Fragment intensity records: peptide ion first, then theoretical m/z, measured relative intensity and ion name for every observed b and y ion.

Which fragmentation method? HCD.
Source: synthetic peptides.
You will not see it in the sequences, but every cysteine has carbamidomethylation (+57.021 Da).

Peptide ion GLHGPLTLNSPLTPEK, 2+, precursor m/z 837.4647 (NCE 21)
* 147.11=500 "y1"
* 308.17=3000 "b3"
* 365.19=2600 "b4"
* 373.21=4600 "y3"
* 474.26=800 "y4"
* 676.38=500 "b7"
* 683.88=900 "y13^2"
* 684.39=900 "y6"
* 752.41=10000 "y14^2"
* 764.41=500 "b15^2"
* 771.42=400 "y7"
* 808.95=400 "y15^2"
* 885.47=700 "y8"
* 903.50=500 "b9"
* 990.54=600 "b10"
* 998.55=700 "y9"
* 1099.60=800 "y10"
* 1200.67=800 "b12"
* 1301.72=2800 "b13"
* 1309.74=2900 "y12"
* 1366.76=4800 "y13"
* 1527.82=400 "b15"

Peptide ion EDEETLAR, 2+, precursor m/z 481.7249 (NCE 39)
* 175.12=7300 "y1"
* 245.08=1899 "b2"
* 246.16=8198 "y2"
* 359.24=5200 "y3"
* 374.12=400 "b3"
* 460.29=10000 "y4"
* 589.33=5498 "y5"
* 718.37=3601 "y6"
* 833.40=1899 "y7"

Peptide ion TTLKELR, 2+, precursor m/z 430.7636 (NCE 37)
* 175.12=3000 "y1"
* 203.10=2000 "b2"
* 273.17=1000 "y4^2"
* 288.20=2800 "y2"
* 329.72=800 "y5^2"
* 380.24=800 "y6^2"
* 417.25=5098 "y3"
* 545.34=10000 "y4"
* 658.42=7002 "y5"
* 759.47=900 "y6"

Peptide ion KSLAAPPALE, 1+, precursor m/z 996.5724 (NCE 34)
* 261.14=300 "y2"
* 400.26=200 "b4"
* 429.23=1200 "y4"
* 471.29=900 "b5"
* 526.29=10000 "y5"
* 568.35=400 "b6"
* 597.32=300 "y6"
* 736.44=200 "b8"
* 849.52=300 "b9"

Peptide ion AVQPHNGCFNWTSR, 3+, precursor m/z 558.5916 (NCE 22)
* 171.11=2800 "b2"
* 262.15=400 "y2"
* 275.14=200 "y4^2"
* 299.17=1700 "b3"
* 332.16=300 "y5^2"
* 363.20=1500 "y3"
* 405.70=300 "y6^2"
* 432.69=200 "b8^2"
* 506.23=300 "b9^2"
* 549.28=2400 "y4"
* 563.25=700 "b10^2"
* 571.25=200 "y9^2"
* 639.78=2500 "y10^2"
* 656.29=400 "b11^2"
* 663.32=1400 "y5"
* 688.30=10000 "y11^2"
* 752.33=6299 "y12^2"
* 801.87=200 "y13^2"
* 810.39=600 "y6"
* 864.38=300 "b8"
* 1011.45=200 "b9"
* 1125.49=200 "b10"
* 1141.48=200 "y9"